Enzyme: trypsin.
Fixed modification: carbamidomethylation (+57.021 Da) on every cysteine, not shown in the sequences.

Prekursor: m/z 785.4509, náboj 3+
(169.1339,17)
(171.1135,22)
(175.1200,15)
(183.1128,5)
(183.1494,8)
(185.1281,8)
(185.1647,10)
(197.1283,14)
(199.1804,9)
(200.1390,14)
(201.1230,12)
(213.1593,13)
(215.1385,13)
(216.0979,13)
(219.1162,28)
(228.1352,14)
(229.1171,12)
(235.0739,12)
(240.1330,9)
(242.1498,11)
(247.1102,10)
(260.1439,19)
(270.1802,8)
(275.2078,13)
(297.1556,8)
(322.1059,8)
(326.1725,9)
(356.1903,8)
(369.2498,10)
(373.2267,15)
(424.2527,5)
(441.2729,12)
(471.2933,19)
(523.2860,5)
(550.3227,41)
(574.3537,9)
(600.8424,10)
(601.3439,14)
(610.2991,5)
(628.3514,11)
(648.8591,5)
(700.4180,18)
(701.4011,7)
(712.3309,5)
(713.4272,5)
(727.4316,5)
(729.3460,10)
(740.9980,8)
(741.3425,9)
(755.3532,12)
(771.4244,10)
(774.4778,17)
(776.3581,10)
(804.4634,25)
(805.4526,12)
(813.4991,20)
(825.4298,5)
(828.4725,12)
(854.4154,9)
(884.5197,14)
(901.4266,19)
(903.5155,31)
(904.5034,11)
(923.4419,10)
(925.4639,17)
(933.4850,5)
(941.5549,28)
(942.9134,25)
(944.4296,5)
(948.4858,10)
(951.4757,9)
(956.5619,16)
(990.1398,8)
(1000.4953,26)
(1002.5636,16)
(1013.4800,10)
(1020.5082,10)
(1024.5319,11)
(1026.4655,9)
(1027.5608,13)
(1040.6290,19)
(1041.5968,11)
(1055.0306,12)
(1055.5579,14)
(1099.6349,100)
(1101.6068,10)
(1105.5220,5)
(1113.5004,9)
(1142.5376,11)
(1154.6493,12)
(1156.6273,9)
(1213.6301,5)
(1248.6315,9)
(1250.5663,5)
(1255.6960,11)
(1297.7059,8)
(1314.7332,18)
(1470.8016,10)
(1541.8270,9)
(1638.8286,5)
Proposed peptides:
1. MKLVEVIAGVNTPVETVDAIKK | 99%
Mods: none
Theoretical neutral mass: 2353.3291 Da
Mass error: +0.8 ppm
Cleavages seen: 15 of 21
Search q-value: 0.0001
Neutral mass: 2353.331 Da
Residues the ladder does not order: M1-K2, V4-E5, T16-V17, D18-I20
Peak assignments: 275.2078 -> y2 | 574.3537 -> y5 | 774.4778 -> y7 | 903.5155 -> y8 | 1002.5636 -> y9 | 1099.6349 -> y10 | 550.3227 -> y10(2+) | 600.8424 -> y11(2+) | 1314.7332 -> y12 | 1470.8016 -> y14 | 1541.8270 -> y15 | 771.4244 -> y15(2+) | 260.1439 -> b2 | 373.2267 -> b3 | 601.3439 -> b5 | 700.4180 -> b6 | 813.4991 -> b7 | 884.5197 -> b8 | 941.5549 -> b9 | 1040.6290 -> b10 | 1154.6493 -> b11 | 1255.6960 -> b12 | 628.3514 -> b12(2+) | 1297.7059 -> y12-NH3 | 648.8591 -> y12-H2O(2+) | 228.1352 -> b4-NH3(2+) | 242.1498 -> int. IAG | 326.1725 -> int. PVE | 441.2729 -> int. LVEV